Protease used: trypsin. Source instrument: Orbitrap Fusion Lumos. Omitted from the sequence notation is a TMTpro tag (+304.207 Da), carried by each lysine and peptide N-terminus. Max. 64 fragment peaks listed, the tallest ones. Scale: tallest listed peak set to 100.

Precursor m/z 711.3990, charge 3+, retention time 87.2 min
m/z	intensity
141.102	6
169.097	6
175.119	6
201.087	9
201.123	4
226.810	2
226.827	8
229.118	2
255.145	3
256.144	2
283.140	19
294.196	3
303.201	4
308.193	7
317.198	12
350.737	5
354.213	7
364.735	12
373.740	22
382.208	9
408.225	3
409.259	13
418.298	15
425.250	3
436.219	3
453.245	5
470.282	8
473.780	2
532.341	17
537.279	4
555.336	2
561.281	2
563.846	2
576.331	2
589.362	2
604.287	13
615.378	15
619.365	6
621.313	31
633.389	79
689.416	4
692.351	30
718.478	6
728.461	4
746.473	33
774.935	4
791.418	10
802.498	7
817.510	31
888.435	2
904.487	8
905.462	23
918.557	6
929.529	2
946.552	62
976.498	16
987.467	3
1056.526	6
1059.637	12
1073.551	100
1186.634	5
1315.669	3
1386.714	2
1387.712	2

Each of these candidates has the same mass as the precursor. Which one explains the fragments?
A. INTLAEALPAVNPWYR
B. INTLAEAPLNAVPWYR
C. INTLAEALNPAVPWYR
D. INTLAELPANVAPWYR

(D)
Matched b and y fragment ions: 12 for A, 13 for B, 12 for C and 18 for D.

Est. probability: 0.99
Annotation:
141.10  int. PA-CO
169.10  int. PA
175.12  y1
201.09  int. AE
283.14  int. PAN
382.21  int. PANV
418.30  b1
453.25  int. PANVA
532.34  b2
537.28  y9^2
604.29  y4-NH3
615.38  b3-H2O
621.31  y4
633.39  b3
692.35  y5
718.48  a4
728.46  b4-H2O
746.47  b4
791.42  y6
817.51  b5
888.44  y7-NH3
905.46  y7
918.56  a6
929.53  b6-NH3
946.55  b6
976.50  y8
1056.53  y9-NH3
1059.64  b7
1073.55  y9
1186.63  y10
1315.67  y11
1386.71  y12
1387.71  y12 iso1